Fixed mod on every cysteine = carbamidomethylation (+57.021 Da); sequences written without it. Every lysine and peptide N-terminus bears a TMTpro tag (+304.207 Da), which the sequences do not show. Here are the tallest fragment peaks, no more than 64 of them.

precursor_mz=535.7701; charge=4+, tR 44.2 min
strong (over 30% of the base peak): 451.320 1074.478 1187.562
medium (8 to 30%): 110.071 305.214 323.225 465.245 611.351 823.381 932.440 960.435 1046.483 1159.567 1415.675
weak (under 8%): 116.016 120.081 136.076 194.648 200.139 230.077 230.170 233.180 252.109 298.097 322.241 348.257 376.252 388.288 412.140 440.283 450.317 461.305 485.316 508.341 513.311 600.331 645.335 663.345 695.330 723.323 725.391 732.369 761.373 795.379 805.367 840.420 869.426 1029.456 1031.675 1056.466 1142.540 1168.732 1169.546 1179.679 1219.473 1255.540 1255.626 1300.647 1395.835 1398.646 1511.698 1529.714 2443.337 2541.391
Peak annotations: 451.320 -> y1 +K; 611.351 -> y2 +C; 725.391 -> y3 +N; 840.420 -> y4 +D; 465.245 -> b1 +C; 663.345 -> b3 +PT; 823.381 -> b4 +C; 960.435 -> b5 +H; 1074.478 -> b6 +N; 1187.562 -> b7 +I; 1300.647 -> b8 +I; 1415.675 -> b9 +D; 1529.714 -> b10 +N; 645.335 -> b3-H2O; 805.367 -> b4-H2O; 1056.466 -> b6-H2O; 1169.546 -> b7-H2O; 1398.646 -> b9-NH3; 1511.698 -> b10-H2O; 795.379 -> a4; 932.440 -> a5; 1046.483 -> a6; 1159.567 -> a7; 230.077 -> DN internal; 252.109 -> HN internal; 298.097 -> CH internal; 412.140 -> CHN internal; 723.323 -> PTCHNI internal; 110.071 -> H immonium; 305.214 -> whole tag
Candidates, best first:
1. CPTCHNIIDNCK [99%]
PTMs: only the fixed ones | Molecular formula: C76[13C]14H148N22[15N]4O27S3 | Theoretical neutral mass: 2139.0520 Da | Precursor mass error: -0.4 ppm | Cleavages seen: 10 of 11 | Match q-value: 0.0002 | Source protein: 5'-nucleotidase (Nt5c3a, A6K120)

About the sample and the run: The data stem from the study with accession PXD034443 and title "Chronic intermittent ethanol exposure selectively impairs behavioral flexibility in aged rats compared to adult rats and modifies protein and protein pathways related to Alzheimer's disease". The biological source of the sample is Rattus norvegicus. Sample conditions: material: hippocampus; time: young adult (8 weeks old at start); tmt mix: ethanol gavage and water gavage rats; fraction: 2. The protease used was trypsin. Source instrument: Q Exactive HF.